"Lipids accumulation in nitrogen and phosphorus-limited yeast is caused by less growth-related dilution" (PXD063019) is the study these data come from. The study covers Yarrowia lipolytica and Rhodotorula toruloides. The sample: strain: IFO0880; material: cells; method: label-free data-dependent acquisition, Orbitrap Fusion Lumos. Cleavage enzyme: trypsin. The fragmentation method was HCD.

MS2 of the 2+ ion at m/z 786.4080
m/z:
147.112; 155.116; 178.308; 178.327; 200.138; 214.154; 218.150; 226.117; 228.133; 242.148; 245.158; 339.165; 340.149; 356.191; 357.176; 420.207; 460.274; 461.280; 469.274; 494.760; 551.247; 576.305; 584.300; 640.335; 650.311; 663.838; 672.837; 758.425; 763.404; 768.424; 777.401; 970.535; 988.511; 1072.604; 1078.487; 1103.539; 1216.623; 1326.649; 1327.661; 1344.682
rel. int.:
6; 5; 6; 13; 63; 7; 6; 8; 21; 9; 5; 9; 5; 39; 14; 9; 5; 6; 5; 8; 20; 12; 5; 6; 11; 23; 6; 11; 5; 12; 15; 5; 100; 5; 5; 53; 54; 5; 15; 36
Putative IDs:
  NIQLDPQLVMSDAK, probability 0.99
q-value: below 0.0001
Source protein: Hmg20b-like protein (Rt10032_c01g0308, A0A511K7G7)
Location: 5-18
Species: Rhodotorula toruloides
Specificity: one end was not made by the enzyme
Ion assignments:
| m/z | ion |
|---|---|
| 147.112 | y1 |
| 200.138 | a2 |
| 214.154 | int(IQ-CO) |
| 218.150 | y2 |
| 226.117 | int(PQ) |
| 228.133 | b2 |
| 242.148 | int(IQ) |
| 339.165 | b3-NH3 |
| 356.191 | b3 |
| 357.176 | int(QLD) |
| 420.207 | y4 |
| 469.274 | b4 |
| 494.760 | y9 2+ |
| 551.247 | y5 |
| 584.300 | b5 |
| 650.311 | y6 |
| 663.838 | y12-H2O 2+ |
| 672.837 | y12 2+ |
| 763.404 | y7 |
| 777.401 | precursor-H2O 2+ |
| 988.511 | y9 |
| 1103.539 | y10 |
| 1216.623 | y11 |
| 1326.649 | y12-H2O |
| 1327.661 | y12-NH3 |
| 1344.682 | y12 |